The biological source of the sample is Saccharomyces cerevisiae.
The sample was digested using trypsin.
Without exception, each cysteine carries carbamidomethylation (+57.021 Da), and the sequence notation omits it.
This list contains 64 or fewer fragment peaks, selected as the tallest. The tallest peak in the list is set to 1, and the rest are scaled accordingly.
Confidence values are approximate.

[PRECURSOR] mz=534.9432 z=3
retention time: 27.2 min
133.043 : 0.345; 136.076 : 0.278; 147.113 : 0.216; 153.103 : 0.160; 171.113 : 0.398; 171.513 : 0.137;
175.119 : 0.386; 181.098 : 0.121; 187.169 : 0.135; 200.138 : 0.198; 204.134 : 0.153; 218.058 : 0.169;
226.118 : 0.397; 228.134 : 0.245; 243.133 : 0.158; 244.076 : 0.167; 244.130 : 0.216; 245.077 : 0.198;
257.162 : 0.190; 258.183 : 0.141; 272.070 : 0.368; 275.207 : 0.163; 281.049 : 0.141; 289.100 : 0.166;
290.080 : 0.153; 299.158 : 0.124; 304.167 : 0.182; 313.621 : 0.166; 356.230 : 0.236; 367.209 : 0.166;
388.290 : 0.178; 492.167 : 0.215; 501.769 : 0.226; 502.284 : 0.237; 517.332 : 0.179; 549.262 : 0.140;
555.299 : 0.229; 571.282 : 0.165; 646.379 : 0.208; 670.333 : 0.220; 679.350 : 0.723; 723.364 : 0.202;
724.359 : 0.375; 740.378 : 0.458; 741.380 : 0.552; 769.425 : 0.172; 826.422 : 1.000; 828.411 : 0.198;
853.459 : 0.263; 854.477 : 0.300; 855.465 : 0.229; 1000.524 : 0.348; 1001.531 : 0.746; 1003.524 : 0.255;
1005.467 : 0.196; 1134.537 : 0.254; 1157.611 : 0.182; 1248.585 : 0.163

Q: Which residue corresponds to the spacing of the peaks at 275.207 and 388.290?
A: The separation is 113.083, consistent with leucine or isoleucine (L/I) at residue mass 113.084.

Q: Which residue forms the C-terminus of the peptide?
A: Lysine (K).

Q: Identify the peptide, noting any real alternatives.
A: KNLLEDDEEELKK [firm]

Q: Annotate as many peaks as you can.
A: {"147.113": "y1", "226.118": "b2-NH3", "258.183": "y2-NH3", "275.207": "y2", "356.230": "b3", "388.290": "y3", "517.332": "y4", "646.379": "y5", "828.411": "b7", "1005.467": "y8", "1134.537": "y9"}